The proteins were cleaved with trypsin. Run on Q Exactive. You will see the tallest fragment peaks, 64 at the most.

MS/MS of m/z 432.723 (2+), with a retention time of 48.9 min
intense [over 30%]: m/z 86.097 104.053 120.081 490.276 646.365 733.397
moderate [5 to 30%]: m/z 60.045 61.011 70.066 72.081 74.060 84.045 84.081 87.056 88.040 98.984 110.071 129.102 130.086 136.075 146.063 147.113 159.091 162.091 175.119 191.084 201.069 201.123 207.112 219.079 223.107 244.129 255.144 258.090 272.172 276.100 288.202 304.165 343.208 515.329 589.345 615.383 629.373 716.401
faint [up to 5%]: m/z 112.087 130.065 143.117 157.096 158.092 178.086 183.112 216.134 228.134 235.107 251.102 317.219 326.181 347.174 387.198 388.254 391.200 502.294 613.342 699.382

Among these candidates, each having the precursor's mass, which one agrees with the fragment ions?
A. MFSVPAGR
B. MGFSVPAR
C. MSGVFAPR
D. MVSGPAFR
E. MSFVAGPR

Best fit: C
The matched b and y ions number 2 for A, 3 for B, 9 for C, 3 for D and 5 for E.

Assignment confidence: 0.99
Fragment matches:
175.12 y1
272.17 y2
343.21 y3
490.28 y4
589.35 y5
646.37 y6
733.40 y7
219.08 b2
276.10 b3
158.09 y1-NH3
255.14 y2-NH3
326.18 y3-NH3
201.07 b2-H2O
258.09 b3-H2O
191.08 a2
129.10 GV-CO internal
157.10 GV internal
244.13 SGV internal
304.17 GVF internal
391.20 SGVF internal
60.05 immonium S
70.07 immonium P
72.08 immonium V
104.05 immonium M
112.09 immonium R-NH3
120.08 immonium F